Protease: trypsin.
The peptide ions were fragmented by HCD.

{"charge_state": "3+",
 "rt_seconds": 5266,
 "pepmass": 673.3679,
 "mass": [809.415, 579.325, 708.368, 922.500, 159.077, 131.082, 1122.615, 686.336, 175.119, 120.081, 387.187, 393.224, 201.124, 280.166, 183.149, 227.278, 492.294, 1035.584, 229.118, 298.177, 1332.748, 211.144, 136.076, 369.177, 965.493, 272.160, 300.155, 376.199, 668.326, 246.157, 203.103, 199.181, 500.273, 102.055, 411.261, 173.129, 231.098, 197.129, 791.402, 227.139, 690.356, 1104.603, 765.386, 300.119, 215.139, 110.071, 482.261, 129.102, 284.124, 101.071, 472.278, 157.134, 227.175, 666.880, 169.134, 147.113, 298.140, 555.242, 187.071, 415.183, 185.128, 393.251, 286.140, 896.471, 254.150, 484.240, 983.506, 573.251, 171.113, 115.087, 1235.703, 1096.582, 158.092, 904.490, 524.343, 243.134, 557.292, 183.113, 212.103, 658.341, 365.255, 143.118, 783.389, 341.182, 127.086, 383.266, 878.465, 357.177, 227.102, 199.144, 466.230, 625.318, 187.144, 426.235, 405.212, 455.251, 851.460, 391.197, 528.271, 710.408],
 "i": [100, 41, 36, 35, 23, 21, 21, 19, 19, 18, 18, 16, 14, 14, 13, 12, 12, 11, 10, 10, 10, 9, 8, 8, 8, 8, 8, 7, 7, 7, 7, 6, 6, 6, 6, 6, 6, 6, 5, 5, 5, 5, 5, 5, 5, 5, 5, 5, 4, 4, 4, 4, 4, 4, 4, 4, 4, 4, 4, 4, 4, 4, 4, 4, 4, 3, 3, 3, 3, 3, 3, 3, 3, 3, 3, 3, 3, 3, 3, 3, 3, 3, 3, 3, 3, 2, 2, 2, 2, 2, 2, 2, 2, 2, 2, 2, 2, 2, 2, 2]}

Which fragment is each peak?
- 175.119: y1
- 246.157: y2
- 393.224: y3
- 492.294: y4
- 579.325: y5
- 708.368: y6
- 809.415: y7
- 405.212: y7++
- 922.500: y8
- 1035.584: y9
- 1122.615: y10
- 1235.703: y11
- 1332.748: y12
- 666.880: y12++
- 159.077: b2
- 272.160: b3
- 387.187: b4
- 500.273: b5
- 557.292: b6
- 686.336: b7
- 783.389: b8
- 896.471: b9
- 983.506: b10
- 1096.582: b11
- 158.092: y1-NH3
- 376.199: y3-NH3
- 690.356: y6-H2O
- 791.402: y7-H2O
- 904.490: y8-H2O
- 1104.603: y10-H2O
- 254.150: b3-H2O
- 369.177: b4-H2O
- 482.261: b5-H2O
- 668.326: b7-H2O
- 878.465: b9-H2O
- 965.493: b10-H2O
- 131.082: a2
- 472.278: a5
- 658.341: a7
- 143.118: internal LG-CO
- 157.134: internal AL-CO
- 171.113: internal LG
- 173.129: internal LS-CO
- 183.113: internal LS-H2O
- 183.149: internal PL-CO
- 185.128: internal AL
- 187.071: internal GE
- 187.144: internal IT-CO
- 197.129: internal IT-H2O
- 199.181: internal LI-CO
- 201.124: internal LS
- 203.103: internal TE-CO
- 211.144: internal PL
- 215.139: internal IT
- 227.102: internal EP
- 227.175: internal LI
- 229.118: internal LD
- 231.098: internal TE
- 280.166: internal PLS-H2O
- 284.124: internal GEP
- 286.140: internal DLG
- 298.177: internal PLS
- 300.155: internal ALD
- 411.261: internal PLSL
- 415.183: internal DLGE
- 524.343: internal PLSLI
- 102.055: imm. E
- 120.081: imm. F

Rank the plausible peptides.
SALDLGEPLSLITESVFAR, 99%

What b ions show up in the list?
b2, b3, b4, b5, b6, b7, b8, b9, b10 and b11.

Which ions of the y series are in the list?
y1, y2, y3, y4, y5, y6, y7, y8, y9, y10, y11 and y12.

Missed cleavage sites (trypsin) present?
It has none.

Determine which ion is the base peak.
The signal at m/z 809.415 corresponds to y7, namely the last 7 residues (TESVFAR), charge 1+.